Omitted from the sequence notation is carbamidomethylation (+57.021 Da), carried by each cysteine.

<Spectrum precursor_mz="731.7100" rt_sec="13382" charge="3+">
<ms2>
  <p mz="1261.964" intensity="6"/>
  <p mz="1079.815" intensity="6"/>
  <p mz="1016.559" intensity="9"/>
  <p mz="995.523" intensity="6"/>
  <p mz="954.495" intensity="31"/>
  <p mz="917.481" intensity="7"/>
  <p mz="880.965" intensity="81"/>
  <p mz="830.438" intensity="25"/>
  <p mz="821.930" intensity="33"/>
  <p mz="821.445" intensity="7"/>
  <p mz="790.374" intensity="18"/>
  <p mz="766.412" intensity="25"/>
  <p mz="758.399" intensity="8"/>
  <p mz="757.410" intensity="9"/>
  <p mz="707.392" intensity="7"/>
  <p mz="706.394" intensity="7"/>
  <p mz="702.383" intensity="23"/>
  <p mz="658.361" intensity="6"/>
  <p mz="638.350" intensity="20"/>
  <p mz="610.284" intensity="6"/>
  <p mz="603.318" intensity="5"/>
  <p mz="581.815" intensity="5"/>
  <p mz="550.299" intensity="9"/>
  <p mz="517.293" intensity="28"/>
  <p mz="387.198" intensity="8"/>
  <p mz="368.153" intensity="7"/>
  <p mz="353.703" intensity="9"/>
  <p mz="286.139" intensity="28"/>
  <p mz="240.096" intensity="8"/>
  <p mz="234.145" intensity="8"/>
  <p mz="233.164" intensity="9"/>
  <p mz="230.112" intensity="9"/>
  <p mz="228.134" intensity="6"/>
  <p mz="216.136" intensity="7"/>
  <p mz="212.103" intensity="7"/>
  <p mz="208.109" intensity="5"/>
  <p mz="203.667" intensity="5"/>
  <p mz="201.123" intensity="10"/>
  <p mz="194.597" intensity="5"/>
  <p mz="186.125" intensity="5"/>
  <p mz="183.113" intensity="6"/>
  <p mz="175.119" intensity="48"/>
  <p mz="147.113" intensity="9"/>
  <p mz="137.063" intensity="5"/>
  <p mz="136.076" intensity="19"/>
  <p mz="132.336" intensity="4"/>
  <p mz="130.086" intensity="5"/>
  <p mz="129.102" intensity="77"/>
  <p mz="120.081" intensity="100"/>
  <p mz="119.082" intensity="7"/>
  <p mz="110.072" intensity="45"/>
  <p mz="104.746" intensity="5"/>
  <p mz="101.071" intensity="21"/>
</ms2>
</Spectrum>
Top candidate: GDLFTQQQLEVLDRVFER
Conf.: high, 90%
Modifications: none; Chemical formula: C97H153N27O31; Monoisotopic mass: 2192.1226 Da; Precursor error: -6.6 ppm; From protein: Paired box protein Pax-5 (PAX5, Q02548); Organism: Homo sapiens; Observed mass: 2192.108 Da
Ion assignments: 101.07 immonium Q | 120.08 immonium F | 175.12 y1 | 212.10 int TQ-H2O | 230.11 int TQ | 286.14 b3 | 353.70 y5++ | 517.29 y8++ | 550.30 y4 | 581.82 y9++ | 638.35 y10++ | 702.38 y11++ | 706.39 y5 | 757.41 y12-H2O++ | 766.41 y12++ | 790.37 b7 | 821.45 y13-H2O++ | 821.93 y13-NH3++ | 830.44 y13++ | 880.97 y14++ | 917.48 y7-NH3 | 954.50 y15++ | 1016.56 y8-NH3

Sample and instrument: The sample was sourced from Homo sapiens. Sample details: material: peripheral blood mononuclear cells; treatment: untreated control; extract: nuclear proteins; method: Q Exactive LC-MS/MS. Protease used: trypsin. The peptide ions were fragmented by HCD.